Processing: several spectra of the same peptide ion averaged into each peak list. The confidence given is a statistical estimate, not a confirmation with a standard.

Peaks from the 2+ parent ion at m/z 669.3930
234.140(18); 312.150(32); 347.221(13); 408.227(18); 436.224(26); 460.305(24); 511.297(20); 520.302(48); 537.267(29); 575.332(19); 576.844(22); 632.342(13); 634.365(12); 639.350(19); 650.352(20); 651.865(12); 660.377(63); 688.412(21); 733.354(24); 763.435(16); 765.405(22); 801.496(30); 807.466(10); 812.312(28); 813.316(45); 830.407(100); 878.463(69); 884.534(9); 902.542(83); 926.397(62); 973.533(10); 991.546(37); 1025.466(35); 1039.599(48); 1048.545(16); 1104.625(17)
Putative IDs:
  ANIHTLLDLLSK, 99%
Modified residues: none; Elemental formula: C60H104N16O18; Monoisotopic mass: 1336.7715 Da; Matched intensity: 62%; From protein: DNA-directed RNA polymerase subunit alpha (rpoA, P09562); Protein's organism: Zea mays
Fragment annotation: y(2) at 234.140; y(3) at 347.221; a(4) at 408.227; b(4) at 436.224; y(4) at 460.305; y(9)-H2O++ at 511.297; y(9)++ at 520.302; b(5) at 537.267; y(5) at 575.332; y(10)++ at 576.844; b(6)-H2O at 632.342; b(6) at 650.352; prec-H2O++ at 660.377; y(6) at 688.412; b(7) at 763.435; y(7) at 801.496; b(8) at 878.463; y(8)-H2O at 884.534; y(8) at 902.542; b(9)-H2O at 973.533; b(9) at 991.546; y(9) at 1039.599; b(10) at 1104.625

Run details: In terms of species, the sample is from Zea mays. Frag. method: CID.